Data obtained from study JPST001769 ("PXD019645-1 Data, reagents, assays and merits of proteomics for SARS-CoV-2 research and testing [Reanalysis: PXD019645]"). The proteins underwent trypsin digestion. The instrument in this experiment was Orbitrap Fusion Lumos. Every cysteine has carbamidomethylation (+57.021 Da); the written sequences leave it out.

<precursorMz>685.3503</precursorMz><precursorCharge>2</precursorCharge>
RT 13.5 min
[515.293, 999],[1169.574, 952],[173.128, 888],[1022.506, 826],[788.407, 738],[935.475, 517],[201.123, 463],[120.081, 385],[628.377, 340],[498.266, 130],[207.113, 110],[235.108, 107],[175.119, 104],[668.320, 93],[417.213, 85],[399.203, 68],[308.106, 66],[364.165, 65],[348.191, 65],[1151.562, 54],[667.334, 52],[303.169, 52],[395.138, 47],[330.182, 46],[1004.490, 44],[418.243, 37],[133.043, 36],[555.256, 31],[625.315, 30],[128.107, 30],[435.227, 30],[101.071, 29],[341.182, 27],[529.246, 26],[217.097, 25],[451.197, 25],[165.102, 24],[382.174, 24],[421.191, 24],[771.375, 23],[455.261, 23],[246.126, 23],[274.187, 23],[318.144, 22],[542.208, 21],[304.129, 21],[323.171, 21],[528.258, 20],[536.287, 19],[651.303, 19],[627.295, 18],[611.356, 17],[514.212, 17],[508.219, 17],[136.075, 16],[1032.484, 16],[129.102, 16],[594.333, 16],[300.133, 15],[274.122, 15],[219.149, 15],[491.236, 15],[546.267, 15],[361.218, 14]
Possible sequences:
1. TVFSFCLPGSVR - 0.99
Formula: C62H96N16O17S
Calculated monoisotopic mass: 1368.6860 Da
Error: +0.0 ppm
Explained intensity: 91%
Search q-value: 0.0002
Observed mass: 1368.686 Da
Peak identities:
175.119	y1
274.187	y2
361.218	y3
418.243	y4
515.293	y5
628.377	y6
788.407	y7
935.475	y8
1022.506	y9
1169.574	y10
201.123	b2
348.191	b3
435.227	b4
498.266	y5-NH3
611.356	y6-NH3
771.375	y7-NH3
1004.490	y9-H2O
1151.562	y10-H2O
330.182	b3-H2O
417.213	b4-H2O
173.128	a2
207.113	int FS-CO
217.097	int FS-H2O
235.108	int FS
246.126	int CL-CO
274.122	int CL
308.106	int FC
341.182	int PGSV
364.165	int FSF-H2O
382.174	int FSF
395.138	int SFC
421.191	int FCL
508.219	int SFCL
542.208	int FSFC
120.081	imm F
133.043	imm C(cam)